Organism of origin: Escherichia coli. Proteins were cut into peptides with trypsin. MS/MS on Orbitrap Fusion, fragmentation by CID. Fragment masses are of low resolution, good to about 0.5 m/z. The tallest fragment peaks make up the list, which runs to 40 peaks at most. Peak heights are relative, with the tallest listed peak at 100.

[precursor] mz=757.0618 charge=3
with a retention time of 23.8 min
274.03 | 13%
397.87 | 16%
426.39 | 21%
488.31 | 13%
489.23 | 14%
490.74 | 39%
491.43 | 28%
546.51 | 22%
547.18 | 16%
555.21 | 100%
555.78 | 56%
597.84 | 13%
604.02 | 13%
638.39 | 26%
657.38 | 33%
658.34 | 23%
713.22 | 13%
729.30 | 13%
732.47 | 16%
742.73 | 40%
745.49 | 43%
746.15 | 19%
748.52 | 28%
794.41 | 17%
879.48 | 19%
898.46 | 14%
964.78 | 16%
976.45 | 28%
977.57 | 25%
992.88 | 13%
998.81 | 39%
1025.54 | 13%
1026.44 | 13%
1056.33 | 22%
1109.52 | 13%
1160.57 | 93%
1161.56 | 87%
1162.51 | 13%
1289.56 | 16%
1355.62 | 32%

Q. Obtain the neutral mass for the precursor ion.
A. Take the m/z, subtract 1.00728, multiply what remains by 3, and you get 2268.164 Da.

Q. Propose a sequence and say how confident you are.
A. (+229.16)-VTLNHGEEPSPELYAEVR [confident]

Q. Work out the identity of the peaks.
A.
y(2): 274.03
y(7): 879.48
y(8): 976.45
y(8)++: 489.23
y(10): 1160.57
y(11): 1289.56
b(4): 657.38
b(5): 794.41
b(5)++: 397.87
b(6)++: 426.39
b(7)++: 490.74
b(8): 1109.52
b(8)++: 555.21
b(9)++: 604.02
b(14)++: 898.46
b(16)++: 998.81
y(6)-H2O: 732.47
y(13)-H2O++: 729.30
b(10)-H2O++: 638.39
y(10) M+1: 1161.56

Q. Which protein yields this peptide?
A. Acetyl-coenzyme A synthetase (acs, Q8X5T5), residues 563 to 580.